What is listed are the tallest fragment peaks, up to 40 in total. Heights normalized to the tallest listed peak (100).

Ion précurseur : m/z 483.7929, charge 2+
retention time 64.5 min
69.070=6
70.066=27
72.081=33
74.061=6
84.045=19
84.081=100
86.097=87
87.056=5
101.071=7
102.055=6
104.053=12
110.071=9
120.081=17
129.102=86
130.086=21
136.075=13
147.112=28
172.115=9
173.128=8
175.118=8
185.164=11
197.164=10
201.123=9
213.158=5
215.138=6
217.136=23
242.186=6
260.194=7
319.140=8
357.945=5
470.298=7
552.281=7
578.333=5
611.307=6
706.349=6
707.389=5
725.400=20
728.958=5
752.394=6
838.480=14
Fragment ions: y1 +K = 147.112 | y2 +I = 260.194 | y5 +NGF = 578.333 | y6 +F = 725.400 | y7 +L = 838.480 | b2 +KL = 242.186 | b6 = 707.389 | y1-H2O = 129.102 | y1-NH3 = 130.086 | int FNG = 319.140 | K-NH3 immonium = 84.081 | L/I immonium = 86.097 | N immonium = 87.056 | F immonium = 120.081
First choice: KLFNGFIK [very strong]
Modifications: none; Calculated monoisotopic mass: 965.5698 Da; Share of listed intensity explained: 60%; Cleavages seen: 5 of 7; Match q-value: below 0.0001; From protein: Methylase with RNA interaction domain (BATR1942_08940, A0ABM5LXW3); Species: Bacillus atrophaeus; Residues whose order the peaks leave open: N4-F6

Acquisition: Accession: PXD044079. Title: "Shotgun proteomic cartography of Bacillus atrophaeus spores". Material from Bacillus atrophaeus ATCC 9372 was analysed. Sample conditions: strain: ATCC 9372; material: spores; extract: SDS-PAGE single band, trypsin digest. enzyme=trypsin. Instrument | Q Exactive HF.